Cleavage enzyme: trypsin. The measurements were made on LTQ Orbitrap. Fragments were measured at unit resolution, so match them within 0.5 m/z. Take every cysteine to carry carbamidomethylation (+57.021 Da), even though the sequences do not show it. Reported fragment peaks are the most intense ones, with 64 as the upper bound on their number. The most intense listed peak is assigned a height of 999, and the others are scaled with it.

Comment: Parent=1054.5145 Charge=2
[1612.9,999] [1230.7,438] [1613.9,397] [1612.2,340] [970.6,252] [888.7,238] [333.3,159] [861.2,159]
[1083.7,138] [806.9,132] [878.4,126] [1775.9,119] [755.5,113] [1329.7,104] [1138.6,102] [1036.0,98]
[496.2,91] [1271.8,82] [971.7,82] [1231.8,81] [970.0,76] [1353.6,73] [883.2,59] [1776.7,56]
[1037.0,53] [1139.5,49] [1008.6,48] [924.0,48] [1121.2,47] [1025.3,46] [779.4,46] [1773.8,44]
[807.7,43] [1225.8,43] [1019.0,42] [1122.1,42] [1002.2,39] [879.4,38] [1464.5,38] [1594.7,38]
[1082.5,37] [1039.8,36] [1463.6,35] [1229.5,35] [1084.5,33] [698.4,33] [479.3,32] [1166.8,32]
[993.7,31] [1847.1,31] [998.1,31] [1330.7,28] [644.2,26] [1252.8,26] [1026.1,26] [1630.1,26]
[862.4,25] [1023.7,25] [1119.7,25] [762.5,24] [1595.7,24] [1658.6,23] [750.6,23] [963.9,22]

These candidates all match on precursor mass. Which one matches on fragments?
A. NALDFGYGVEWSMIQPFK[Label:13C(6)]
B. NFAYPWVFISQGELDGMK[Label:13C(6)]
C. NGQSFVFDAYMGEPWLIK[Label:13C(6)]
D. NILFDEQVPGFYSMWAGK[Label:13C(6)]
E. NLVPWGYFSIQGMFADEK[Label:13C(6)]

It is B, NFAYPWVFISQGELDGMK[Label:13C(6)].

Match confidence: 0.99
Peak assignments: {"y6": 698.4, "y7": 755.5, "y9": 970.6, "y10": 1083.7, "y11": 1230.7, "y12": 1329.7, "y14": 1612.9, "y14^2": 806.9, "y15": 1775.9, "y15^2": 888.7, "y16": 1847.1, "y16^2": 924.0, "b3": 333.3, "b4": 496.2, "b6": 779.4, "b7": 878.4, "b9": 1138.6, "b10": 1225.8, "b11": 1353.6, "b4-NH3": 479.3, "b6-NH3": 762.5, "b7-NH3": 861.2, "b8-NH3": 1008.6, "b7 iso1": 879.4, "y9 iso1": 971.7, "y10 iso1": 1084.5, "b9 iso1": 1139.5, "y11 iso1": 1231.8, "y12 iso1": 1330.7, "y14 iso1": 1613.9, "y15 iso1": 1776.7}